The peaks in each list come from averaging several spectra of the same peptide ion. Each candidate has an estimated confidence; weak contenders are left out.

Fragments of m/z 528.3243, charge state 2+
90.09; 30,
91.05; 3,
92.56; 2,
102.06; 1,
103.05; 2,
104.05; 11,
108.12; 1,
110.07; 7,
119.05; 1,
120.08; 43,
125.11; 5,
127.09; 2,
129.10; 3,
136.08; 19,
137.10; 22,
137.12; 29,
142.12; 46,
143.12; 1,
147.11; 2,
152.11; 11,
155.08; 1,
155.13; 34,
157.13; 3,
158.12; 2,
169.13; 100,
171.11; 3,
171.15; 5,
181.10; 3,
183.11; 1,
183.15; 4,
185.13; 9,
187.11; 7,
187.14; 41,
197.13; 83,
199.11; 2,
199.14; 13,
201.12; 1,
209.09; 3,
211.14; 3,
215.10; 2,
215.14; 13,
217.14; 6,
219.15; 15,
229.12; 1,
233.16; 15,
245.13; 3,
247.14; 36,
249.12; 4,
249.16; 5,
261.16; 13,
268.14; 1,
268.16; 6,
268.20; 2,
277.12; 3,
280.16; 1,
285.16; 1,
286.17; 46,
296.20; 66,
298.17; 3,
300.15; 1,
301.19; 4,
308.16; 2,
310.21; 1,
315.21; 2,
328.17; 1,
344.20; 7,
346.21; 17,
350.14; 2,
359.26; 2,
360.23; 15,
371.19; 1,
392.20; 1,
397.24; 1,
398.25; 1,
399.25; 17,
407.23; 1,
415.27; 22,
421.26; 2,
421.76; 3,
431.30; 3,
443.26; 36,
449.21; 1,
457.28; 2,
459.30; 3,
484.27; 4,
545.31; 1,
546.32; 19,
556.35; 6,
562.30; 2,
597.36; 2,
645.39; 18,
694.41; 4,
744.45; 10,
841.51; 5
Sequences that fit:
* ITPVVFIMK[Label:13C(6)15N(2)] (99%)
Modified residues: a heavy SILAC label on K9 | Calculated mass: 1054.6340 Da | Order taken from the database: I1-T2
Assigned peaks: 197.13 = b2-H2O+ | 296.20 = int PVV | 286.17 = y2+ | 120.08 = immonium F | 187.14 = a2+ | 443.26 = int PVVF | 155.13 = y1+ | 137.12 = y1-H2O+ | 546.32 = y4+ | 645.39 = y5+ | 399.25 = y3+ | 346.21 = int VVF | 360.23 = int VFI | 215.14 = b2+ | 104.05 = immonium M | 744.45 = y6+ | 556.35 = int PVVFI | 268.16 = y2-H2O+ | 841.51 = y7+ | 459.30 = int VVFI | 298.17 = int TPV | 421.26 = y7++ | 392.20 = int FIM | 397.24 = int TPVV | 280.16 = int TPV-H2O

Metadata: The origin of the sample is Escherichia coli. The technique used to fragment the peptides was HCD.